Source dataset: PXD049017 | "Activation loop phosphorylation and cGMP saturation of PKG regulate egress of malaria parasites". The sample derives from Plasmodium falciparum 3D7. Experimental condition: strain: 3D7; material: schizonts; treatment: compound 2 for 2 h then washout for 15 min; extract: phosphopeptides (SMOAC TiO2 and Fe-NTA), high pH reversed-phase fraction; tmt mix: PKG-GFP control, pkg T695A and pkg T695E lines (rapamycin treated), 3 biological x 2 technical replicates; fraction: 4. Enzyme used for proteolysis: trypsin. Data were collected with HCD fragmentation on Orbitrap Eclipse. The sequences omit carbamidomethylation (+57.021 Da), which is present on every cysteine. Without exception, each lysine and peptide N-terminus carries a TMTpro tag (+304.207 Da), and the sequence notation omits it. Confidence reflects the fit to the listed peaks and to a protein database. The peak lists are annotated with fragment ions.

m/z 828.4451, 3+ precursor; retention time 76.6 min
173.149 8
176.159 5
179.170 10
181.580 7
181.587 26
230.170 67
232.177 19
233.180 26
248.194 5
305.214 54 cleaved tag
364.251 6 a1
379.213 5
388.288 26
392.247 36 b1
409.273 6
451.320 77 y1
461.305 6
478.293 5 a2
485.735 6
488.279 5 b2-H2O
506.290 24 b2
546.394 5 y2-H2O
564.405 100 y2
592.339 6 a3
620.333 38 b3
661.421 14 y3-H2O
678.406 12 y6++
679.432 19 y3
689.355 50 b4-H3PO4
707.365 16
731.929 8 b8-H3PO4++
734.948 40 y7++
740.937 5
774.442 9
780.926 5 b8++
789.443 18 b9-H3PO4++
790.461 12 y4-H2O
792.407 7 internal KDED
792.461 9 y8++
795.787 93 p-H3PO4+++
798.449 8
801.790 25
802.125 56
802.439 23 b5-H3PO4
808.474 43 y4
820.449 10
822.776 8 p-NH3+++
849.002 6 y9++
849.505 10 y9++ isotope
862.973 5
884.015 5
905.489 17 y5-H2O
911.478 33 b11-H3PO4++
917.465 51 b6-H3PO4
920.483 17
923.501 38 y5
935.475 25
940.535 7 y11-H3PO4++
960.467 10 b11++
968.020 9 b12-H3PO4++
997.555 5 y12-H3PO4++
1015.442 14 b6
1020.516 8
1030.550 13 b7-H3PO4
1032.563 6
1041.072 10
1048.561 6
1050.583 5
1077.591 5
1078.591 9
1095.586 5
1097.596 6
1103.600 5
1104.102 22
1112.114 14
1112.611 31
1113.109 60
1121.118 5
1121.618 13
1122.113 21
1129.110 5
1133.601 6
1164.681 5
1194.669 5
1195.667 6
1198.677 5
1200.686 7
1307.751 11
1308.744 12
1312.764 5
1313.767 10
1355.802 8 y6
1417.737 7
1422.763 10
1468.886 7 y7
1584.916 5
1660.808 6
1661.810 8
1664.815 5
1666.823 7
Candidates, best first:
1) SNNS[Phospho]IDLKDEDIK (near certain)
Chemical formula: C85[13C]21H179N20[15N]6O38P
Theoretical neutral mass: 2482.3138 Da
Error: -0.1 ppm
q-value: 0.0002
From protein: Regulator of chromosome condensation, putative (PF3D7_0711500, C0H4M6)